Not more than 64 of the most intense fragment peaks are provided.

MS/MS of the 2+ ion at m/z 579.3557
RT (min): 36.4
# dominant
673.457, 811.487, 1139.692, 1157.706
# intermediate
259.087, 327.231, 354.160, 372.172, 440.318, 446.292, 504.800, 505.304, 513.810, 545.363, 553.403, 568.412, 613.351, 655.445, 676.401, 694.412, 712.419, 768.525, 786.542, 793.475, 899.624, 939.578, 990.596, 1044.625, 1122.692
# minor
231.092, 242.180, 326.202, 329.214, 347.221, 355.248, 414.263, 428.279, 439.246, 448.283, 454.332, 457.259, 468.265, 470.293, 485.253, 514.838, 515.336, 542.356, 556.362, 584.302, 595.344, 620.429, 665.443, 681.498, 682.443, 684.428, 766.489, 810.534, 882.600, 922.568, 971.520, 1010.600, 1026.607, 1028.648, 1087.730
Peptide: EELLKVVKSL
Confidence: very high
Modified residues: none
Precursor error: -8.5 ppm
Explained intensity: 77%
Bonds covered: 9 of 9
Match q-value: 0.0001
Protein match: Cytoplasmic FMR1-interacting protein 1 (CYFIP1, Q7L576)
Residues: 931-940
Fragment ions:
- 1157.706: prec
- 673.457: y6
- 811.487: b7
- 712.419: b6
- 786.542: y7
- 694.412: b6-H2O
- 899.624: y8
- 793.475: b7-H2O
- 545.363: y5
- 372.172: b3
- 259.087: b2
- 513.810: b9++
- 655.445: y6-H2O
- 505.304: b9-NH3++
- 613.351: b5
- 939.578: b8
- 440.318: internal-LKVV
- 768.525: y7-H2O
- 354.160: b3-H2O
- 504.800: b9-H2O++
- 327.231: internal-KVV
- 446.292: y4
- 595.344: b5-H2O
- 684.428: a6
- 414.263: internal-VVKS
- 454.332: internal-LLKV
- 922.568: b8-NH3
- 485.253: b4
- 347.221: y3
- 1026.607: b9
- 231.092: a2
- 428.279: y4-H2O
- 514.838: y9++
- 1028.648: y9
- 329.214: y3-H2O
- 882.600: y8-NH3
- 470.293: b8++
- 242.180: internal-LK
- 457.259: a4

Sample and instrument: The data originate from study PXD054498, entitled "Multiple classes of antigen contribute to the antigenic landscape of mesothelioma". Taxonomy: Homo sapiens. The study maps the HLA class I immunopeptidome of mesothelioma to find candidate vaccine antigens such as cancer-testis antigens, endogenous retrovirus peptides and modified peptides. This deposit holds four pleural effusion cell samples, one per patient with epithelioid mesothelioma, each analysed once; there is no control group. The peptides were analyzed without enzymatic digestion. Acquisition was done on Bruker Daltonics timsTOF series.